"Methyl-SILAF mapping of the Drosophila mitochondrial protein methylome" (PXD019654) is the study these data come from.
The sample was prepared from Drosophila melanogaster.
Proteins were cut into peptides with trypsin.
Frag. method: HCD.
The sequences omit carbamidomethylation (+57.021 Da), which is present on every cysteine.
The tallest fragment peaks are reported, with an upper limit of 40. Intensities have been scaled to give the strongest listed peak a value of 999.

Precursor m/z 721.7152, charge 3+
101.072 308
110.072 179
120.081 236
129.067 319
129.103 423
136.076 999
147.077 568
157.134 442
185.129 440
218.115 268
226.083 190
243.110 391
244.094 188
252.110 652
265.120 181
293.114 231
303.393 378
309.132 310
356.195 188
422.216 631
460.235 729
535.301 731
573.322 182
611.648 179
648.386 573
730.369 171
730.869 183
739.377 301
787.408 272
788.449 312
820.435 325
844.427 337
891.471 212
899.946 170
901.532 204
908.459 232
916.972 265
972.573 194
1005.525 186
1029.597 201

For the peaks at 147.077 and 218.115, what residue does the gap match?
The two peaks differ by 71.038; this matches alanine (A), residue mass 71.037.

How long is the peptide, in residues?
21 amino acid residues.

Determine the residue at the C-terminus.
A, alanine.

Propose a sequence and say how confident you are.
NHGIILGDANKENTLNQLAGA
P(correct): 99%
Alternative assignments: none found

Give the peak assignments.
b5+ (535.301), b2+ (252.110), b4+ (422.216), b6+ (648.386), y2+ (147.077), LA-CO internal (157.134), LA internal (185.129), NQ internal (243.110), b16-NH3++ (844.427), b8+ (820.435), y2-H2O+ (129.067), b3+ (309.132), immonium Q (101.072), b14++ (739.377), b15-NH3++ (787.408), y3+ (218.115), b17++ (916.972), b17-NH3++ (908.459), b9+ (891.471), EN-H2O internal (226.083), EN internal (244.094), LNQ internal (356.195), b10+ (1005.525), b14-NH3++ (730.869), immonium H (110.072), b14-H2O++ (730.369)

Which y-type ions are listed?
y2 and y3.